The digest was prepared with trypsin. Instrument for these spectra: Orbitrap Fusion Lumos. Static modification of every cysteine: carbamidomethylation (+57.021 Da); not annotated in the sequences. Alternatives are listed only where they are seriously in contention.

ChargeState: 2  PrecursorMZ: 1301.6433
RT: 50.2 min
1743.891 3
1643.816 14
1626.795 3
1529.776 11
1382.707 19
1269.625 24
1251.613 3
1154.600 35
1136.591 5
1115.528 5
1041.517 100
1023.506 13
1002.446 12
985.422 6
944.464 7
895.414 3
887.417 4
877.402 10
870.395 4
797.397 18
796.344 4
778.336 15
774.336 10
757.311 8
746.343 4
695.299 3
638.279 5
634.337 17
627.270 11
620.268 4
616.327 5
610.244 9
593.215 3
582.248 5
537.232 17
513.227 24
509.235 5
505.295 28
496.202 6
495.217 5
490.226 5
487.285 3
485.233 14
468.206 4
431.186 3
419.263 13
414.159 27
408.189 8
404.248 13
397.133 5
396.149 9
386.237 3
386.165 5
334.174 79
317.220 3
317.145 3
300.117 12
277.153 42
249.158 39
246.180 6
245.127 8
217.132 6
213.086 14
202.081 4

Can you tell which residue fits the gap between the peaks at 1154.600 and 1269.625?
Gap: 115.025 | Match: aspartate (D) | Residue mass: 115.027

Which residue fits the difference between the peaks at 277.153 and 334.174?
The residue matching the gap of 57.021 is glycine (G), residue mass 57.021.

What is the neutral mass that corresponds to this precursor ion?
Neutral mass: 2601.272 Da; formula: (m/z − 1.00728) × 2.

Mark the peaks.
y2 246.180, y4 404.248, y5 505.295, y6 634.337, y7 797.397, y8 944.464, y9 1041.517, y10 1154.600, y11 1269.625, y12 1382.707, y13 1529.776, y14 1643.816, b2 277.153, b3 334.174, y4-18 386.237, y5-18 487.285, y6-18 616.327, y9-18 1023.506, y10-18 1136.591, y11-18 1251.613, y14-17 1626.795, a2 249.158, SN internal 202.081, PD internal 213.086, PF-28 internal 217.132, PF internal 245.127, PDS internal 300.117, PFY internal 408.189, PDSN internal 414.159, NFLD internal 490.226, PDSNV internal 513.227, PFYE internal 537.232, PDSNVN internal 627.270, PFYET internal 638.279, PFYETG internal 695.299

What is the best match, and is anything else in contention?
YLGLPDSNVNFLDLPFYETGTVK, 0.99

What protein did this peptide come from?
Glucosamine-6-phosphate deaminase (Fjoh_2029, A5FIA8), residues 466 to 488.

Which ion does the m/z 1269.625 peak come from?
The peak at m/z 1269.625 is the ion y11, which here means the last 11 residues (DLPFYETGTVK), charge 1+.